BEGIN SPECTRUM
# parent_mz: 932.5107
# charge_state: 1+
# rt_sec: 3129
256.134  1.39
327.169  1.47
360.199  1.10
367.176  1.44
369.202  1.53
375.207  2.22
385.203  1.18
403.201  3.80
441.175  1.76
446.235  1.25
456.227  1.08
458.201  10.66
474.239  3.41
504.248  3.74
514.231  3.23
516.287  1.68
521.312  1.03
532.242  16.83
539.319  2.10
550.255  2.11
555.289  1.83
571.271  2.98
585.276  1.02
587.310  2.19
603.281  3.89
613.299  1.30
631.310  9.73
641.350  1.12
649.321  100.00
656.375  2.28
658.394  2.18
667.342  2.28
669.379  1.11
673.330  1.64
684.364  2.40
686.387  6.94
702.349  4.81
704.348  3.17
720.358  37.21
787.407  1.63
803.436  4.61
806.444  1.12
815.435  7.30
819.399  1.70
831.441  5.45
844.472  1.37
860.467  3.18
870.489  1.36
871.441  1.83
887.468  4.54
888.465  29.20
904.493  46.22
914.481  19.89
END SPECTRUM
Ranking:
#1 IVAPGTFEV (confidence 99%)
Modifications: none
Elemental formula: C44H69N9O13
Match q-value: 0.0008
Organism: Homo sapiens
Precursor neutral mass: 931.503 Da
Order not shown by the fragments: I1-V2, P4-T6
Explained peaks: {"y6": 649.32, "y7": 720.36, "b6": 539.32, "b7": 686.39, "b8": 815.44, "y6-H2O": 631.31, "y7-H2O": 702.35, "b6-H2O": 521.31, "a7": 658.39, "internal PGT": 256.13, "internal APGT": 327.17, "internal PGTF": 403.20, "internal PGTFE": 532.24}

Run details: The sample derives from Homo sapiens. Conditions of this sample: material: pancreatic islets; clinical group: non-diabetic donor; treatment: none (untreated); extract: HLA class I-bound peptides (W6/32 immunoprecipitation). Which protease was used? None; the peptides were measured undigested. What were the spectra measured on? timsTOF SCP.